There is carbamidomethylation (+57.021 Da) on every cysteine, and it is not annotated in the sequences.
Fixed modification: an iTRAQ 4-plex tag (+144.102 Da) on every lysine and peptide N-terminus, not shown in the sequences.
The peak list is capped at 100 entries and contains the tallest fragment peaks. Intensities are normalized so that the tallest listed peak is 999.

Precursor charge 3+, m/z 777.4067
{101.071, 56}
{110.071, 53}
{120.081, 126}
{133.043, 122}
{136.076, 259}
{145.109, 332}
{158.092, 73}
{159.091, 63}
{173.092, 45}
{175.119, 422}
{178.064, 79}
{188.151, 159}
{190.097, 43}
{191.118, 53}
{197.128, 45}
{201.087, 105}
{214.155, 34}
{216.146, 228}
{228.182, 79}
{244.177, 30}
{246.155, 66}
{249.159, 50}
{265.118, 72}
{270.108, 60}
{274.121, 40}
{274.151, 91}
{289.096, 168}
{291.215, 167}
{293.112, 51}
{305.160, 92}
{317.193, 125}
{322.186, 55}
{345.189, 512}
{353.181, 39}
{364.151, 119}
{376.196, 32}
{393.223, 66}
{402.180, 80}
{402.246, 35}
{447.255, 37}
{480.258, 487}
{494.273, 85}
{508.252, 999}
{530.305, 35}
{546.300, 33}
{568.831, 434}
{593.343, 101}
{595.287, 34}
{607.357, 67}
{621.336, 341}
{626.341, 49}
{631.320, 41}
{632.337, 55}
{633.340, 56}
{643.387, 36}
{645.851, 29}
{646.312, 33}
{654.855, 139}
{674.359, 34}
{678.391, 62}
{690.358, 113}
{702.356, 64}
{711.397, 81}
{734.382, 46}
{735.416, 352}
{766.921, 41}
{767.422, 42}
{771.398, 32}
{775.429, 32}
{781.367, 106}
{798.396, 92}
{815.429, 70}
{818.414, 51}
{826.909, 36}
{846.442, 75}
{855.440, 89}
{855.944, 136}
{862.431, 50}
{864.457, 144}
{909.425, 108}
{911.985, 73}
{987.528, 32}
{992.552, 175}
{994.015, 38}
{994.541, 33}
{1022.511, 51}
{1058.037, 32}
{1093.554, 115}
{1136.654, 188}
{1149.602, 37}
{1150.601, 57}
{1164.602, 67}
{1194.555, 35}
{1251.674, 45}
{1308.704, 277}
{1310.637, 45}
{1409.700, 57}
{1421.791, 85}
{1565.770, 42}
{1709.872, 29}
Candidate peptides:
  AEYLCQIGDKEGALTAFR (0.99)
Mods: only the fixed ones
Monoisotopic mass: 2329.1980 Da
Explained intensity: 76%
Cleavages seen: 17 of 17
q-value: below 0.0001
Order not shown by the fragments: none
Assignments: imm Q at 101.071, imm F at 120.081, imm C(cam) at 133.043, imm Y at 136.076, cleaved tag at 145.109, y1-NH3+ at 158.092, int(TA) at 173.092, y1+ at 175.119, a1+ at 188.151, b1+ at 216.146, int(EY-CO) at 265.118, int(LC) at 274.121, int(CQ) at 289.096, int(EY) at 293.112, y2-NH3+ at 305.160, a2+ at 317.193, y2+ at 322.186, b2+ at 345.189, y3-NH3+ at 376.196, y3+ at 393.223, int(LCQ) at 402.180, int(KE) at 402.246, a3+ at 480.258, y4+ at 494.273, b3+ at 508.252, int(KEGA) at 530.305, y9++ at 568.831, a4+ at 593.343, y5+ at 607.357, b4+ at 621.336, y10++ at 626.341, y11-H2O++ at 645.851, y11++ at 654.855, y6+ at 678.391, y12++ at 711.397, y7+ at 735.416, y13-NH3++ at 766.921, y13-NH3++ 13C at 767.422, precursor-H2O+++ at 771.398, y13++ at 775.429, b5+ at 781.367, b11++ at 798.396, b12++ at 826.909, y8-H2O+ at 846.442, y14++ at 855.440, y14++ 13C at 855.944, b13++ at 862.431, y8+ at 864.457, b6+ at 909.425, y15++ at 911.985, b7+ at 1022.511, y17++ at 1058.037, y9+ at 1136.654, b9+ at 1194.555, y10+ at 1251.674, y11+ at 1308.704, y12+ at 1421.791, y14+ at 1709.872

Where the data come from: The sample analysed here came from Mus musculus. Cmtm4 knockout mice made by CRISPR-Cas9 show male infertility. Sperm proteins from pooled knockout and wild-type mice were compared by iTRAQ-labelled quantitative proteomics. Experimental condition: material: sperm; itraq mix: Cmtm4 knockout and wild type. Proteins were proteolysed with trypsin. Note that the instrument was Q Exactive.